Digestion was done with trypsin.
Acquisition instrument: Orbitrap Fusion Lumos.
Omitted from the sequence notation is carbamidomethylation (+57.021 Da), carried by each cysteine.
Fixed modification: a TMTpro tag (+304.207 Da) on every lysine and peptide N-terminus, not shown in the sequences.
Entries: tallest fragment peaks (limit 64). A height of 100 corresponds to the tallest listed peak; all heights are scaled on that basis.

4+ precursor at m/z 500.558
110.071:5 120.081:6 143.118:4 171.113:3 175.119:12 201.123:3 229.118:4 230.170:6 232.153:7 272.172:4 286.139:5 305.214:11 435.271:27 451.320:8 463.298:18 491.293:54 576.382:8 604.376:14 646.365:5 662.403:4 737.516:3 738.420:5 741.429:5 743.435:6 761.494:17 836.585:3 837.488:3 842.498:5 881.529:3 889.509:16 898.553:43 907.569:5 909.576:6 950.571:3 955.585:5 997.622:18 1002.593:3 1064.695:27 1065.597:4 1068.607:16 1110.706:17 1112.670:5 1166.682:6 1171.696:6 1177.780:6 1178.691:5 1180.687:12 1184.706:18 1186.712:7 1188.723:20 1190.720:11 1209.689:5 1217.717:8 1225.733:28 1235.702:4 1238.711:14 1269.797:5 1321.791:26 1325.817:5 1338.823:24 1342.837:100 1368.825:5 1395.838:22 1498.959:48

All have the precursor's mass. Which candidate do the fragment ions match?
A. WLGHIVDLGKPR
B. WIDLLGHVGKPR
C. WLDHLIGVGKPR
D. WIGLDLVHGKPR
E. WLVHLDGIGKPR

Which one? D, WIGLDLVHGKPR. The b and y ion matches total 8 for A, 9 for B, 7 for C, 14 for D and 8 for E.

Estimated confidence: confident
Ions assigned: 110.071 Imm-H, 143.118 internal-IG-28, 171.113 internal-IG, 175.119 y1, 201.123 internal-LD-28, 229.118 internal-LD, 272.172 y2, 286.139 internal-GLD, 305.214 intact tag, 463.298 a1, 491.293 b1, 576.382 a2, 604.376 b2, 761.494 y4, 881.529 y5-17, 889.509 b5, 898.553 y5, 997.622 y6, 1002.593 b6, 1110.706 y7, 1225.733 y8, 1238.711 b8, 1321.791 y9-17, 1338.823 y9, 1395.838 y10